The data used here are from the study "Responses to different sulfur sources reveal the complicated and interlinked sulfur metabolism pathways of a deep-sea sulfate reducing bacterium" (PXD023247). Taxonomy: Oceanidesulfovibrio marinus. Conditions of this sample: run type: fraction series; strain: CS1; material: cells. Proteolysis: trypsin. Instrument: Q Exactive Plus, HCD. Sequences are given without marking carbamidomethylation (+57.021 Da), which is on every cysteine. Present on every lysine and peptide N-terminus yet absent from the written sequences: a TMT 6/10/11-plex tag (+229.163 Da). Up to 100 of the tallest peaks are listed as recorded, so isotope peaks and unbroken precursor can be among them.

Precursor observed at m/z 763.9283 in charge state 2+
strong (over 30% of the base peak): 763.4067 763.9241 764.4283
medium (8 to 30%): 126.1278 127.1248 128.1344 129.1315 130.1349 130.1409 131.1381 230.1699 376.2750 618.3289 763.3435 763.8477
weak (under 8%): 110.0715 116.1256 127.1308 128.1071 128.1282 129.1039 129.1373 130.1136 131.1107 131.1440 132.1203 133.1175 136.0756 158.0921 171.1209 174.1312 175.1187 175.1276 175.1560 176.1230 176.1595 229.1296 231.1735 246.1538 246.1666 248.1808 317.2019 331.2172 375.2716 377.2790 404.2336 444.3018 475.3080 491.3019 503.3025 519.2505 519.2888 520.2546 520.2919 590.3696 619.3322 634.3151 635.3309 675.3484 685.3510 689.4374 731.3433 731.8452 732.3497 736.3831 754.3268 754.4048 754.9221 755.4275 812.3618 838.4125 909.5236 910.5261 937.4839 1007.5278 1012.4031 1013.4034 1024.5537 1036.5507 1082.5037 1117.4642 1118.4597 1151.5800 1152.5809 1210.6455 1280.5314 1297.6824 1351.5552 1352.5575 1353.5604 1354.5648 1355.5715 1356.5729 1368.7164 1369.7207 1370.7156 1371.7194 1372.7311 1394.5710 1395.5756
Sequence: SSVN[Deamidated]GYVVDK, secure
Modifications: deamidation on N4 | Precursor mass error: +1.8 ppm | Matched intensity: 67% | Cleavages seen: 9 of 9 | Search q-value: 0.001 | Species: Oceanidesulfovibrio marinus | Precursor neutral mass: 1525.842 Da | Order not fixed by the main ion series: none
Identified fragments:
ion	m/z
reporter	126.1278
reporter	127.1248
reporter	127.1308
reporter	128.1282
reporter	128.1344
reporter	129.1315
reporter	129.1373
reporter	130.1349
reporter	130.1409
reporter	131.1381
reporter	131.1440
immonium Y	136.0756
cleaved tag	230.1699
cleaved tag 13C	231.1735
b1	317.2019
y1	376.2750
y1 13C	377.2790
b2	404.2336
a3	475.3080
y2	491.3019
b3	503.3025
y3	590.3696
b4	618.3289
b4 13C	619.3322
b5	675.3484
y4	689.4374
p-H2O 2+	754.9221
p-H2O 2+ 13C	755.4275
p 2+	763.9241
p 2+ 13C	764.4283
b6	838.4125
y6	909.5236
y6 13C	910.5261
b7	937.4839
y7-NH3	1007.5278
y7	1024.5537
b8	1036.5507
b9	1151.5800
b9 13C	1152.5809
y9	1210.6455